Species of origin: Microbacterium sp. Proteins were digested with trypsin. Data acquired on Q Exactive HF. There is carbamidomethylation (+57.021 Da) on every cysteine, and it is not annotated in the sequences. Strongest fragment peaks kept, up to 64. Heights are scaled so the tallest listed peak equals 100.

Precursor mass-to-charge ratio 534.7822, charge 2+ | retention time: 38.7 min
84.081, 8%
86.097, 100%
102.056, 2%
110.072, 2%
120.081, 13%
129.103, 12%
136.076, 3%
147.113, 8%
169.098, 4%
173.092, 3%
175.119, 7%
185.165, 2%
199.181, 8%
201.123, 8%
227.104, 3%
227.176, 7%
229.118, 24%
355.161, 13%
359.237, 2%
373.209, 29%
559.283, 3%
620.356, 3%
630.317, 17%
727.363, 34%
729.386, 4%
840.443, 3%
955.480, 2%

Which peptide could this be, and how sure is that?
IDLPAADPEK
Confidence: firm

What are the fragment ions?
84.081 Imm-K-17 | 86.097 Imm-L/I | 102.056 Imm-E | 129.103 y1-18 | 147.113 y1 | 169.098 int PA | 201.123 a2 | 227.104 int PE | 229.118 b2 | 355.161 int PAAD | 373.209 y3 | 559.283 y5 | 630.317 y6 | 727.363 y7 | 840.443 y8 | 955.480 y9

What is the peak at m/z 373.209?
The ion y3 accounts for m/z 373.209: the last 3 residues (PEK), charge 1+.

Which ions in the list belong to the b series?
b2.